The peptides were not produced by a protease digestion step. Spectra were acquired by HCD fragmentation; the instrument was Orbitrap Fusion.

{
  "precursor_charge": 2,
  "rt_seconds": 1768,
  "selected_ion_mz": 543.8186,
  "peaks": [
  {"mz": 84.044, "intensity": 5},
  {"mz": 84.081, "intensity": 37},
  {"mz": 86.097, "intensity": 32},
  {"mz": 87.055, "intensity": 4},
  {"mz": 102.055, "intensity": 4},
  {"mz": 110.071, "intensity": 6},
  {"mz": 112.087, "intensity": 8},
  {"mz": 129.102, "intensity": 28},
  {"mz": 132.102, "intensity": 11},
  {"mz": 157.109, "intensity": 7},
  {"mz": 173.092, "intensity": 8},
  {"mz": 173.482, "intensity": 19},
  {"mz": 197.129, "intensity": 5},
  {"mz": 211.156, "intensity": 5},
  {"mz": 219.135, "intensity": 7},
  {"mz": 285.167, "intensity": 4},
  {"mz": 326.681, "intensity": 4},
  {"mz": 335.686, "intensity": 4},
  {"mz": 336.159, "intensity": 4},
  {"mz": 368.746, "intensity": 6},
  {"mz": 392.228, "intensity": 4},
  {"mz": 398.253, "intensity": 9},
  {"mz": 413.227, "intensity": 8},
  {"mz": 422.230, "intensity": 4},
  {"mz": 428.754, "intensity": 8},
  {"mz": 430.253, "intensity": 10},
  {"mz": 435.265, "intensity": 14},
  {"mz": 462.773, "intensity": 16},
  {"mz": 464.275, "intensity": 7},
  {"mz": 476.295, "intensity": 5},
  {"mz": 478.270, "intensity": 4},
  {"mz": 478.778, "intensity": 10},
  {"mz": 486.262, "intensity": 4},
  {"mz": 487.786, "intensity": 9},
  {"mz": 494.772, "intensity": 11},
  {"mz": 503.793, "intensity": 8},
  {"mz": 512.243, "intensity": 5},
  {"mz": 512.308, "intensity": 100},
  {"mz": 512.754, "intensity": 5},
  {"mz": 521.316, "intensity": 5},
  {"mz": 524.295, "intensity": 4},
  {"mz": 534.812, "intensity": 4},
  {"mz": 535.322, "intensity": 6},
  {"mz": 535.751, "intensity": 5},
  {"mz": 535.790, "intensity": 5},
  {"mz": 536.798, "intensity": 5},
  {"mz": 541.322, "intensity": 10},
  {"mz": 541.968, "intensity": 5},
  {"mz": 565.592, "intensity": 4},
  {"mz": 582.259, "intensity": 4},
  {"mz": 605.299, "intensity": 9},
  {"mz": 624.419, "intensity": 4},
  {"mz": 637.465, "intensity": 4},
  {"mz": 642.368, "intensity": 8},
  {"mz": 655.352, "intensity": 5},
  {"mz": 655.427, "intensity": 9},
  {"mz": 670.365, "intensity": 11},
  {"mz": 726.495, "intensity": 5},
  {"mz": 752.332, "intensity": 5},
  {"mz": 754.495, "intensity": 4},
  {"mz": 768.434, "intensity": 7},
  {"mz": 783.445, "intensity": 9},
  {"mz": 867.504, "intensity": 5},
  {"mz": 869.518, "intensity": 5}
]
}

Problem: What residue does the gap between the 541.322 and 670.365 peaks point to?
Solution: It works out to 129.043, which fits glutamate (E) (residue mass 129.043).

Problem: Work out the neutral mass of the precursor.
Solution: Neutral mass = 2 × (m/z − 1.00728) = 1085.623 Da.

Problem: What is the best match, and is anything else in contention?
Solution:
  RQQKEITAL (almost certain)

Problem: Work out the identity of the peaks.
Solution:
  84.044 imm(E-H2O)
  84.081 imm(K-NH3)
  86.097 imm(L/I)
  102.055 imm(E)
  112.087 imm(R-NH3)
  132.102 y1
  285.167 b2
  326.681 b5-H2O²⁺
  335.686 b5²⁺
  392.228 b6²⁺
  413.227 b3
  478.270 b8²⁺
  524.295 b4-NH3
  534.812 precursor-H2O²⁺
  541.322 b4
  642.368 a5
  670.365 b5
  783.445 b6

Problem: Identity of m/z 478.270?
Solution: At m/z 478.270: b8²⁺, corresponding to the first 8 residues (RQQKEITA), charge 2+.

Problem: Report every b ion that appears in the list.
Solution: b2, b3, b4, b5, b6 and b8.

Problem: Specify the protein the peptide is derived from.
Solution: Butyrophilin subfamily 3 member A2 (BTN3A2, P78410), residues 272 to 280.